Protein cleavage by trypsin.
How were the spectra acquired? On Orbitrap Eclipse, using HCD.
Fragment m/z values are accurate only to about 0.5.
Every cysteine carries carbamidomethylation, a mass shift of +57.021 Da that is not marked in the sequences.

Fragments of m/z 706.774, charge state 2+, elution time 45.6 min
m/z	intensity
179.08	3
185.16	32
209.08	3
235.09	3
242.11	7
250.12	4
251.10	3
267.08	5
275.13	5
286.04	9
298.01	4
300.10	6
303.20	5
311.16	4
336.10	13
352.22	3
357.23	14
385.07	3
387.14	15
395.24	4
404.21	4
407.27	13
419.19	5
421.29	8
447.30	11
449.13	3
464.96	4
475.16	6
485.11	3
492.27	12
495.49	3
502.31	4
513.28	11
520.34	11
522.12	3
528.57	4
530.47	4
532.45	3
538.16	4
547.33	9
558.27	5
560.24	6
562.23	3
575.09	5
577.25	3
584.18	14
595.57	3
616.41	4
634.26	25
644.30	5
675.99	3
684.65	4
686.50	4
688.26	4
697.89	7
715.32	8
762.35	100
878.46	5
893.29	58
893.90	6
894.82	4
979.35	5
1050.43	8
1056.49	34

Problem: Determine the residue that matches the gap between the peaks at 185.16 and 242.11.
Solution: The two peaks differ by 56.95; this matches glycine (G), residue mass 57.02.

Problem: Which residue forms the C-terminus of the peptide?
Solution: Cysteine [C].

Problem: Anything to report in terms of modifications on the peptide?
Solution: Modifications to report: none.

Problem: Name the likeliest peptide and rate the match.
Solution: {"ALGDYMGASCHAC": "99%"}

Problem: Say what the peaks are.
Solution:
762.35 y7
893.29 y8
1056.49 y9
185.16 b2
634.26 y5
387.14 y3
357.23 b4
492.27 a5
520.34 b5
447.30 y8^2
547.33 y4
242.11 b3
250.12 y2
502.31 b5-H2O
179.08 y1

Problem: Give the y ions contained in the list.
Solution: y1, y2, y3, y4, y5, y7, y8 and y9.

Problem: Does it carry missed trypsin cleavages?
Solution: None present.

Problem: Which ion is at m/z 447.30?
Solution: m/z 447.30 = y8^2; the last 8 residues (MGASCHAC), charge 2+.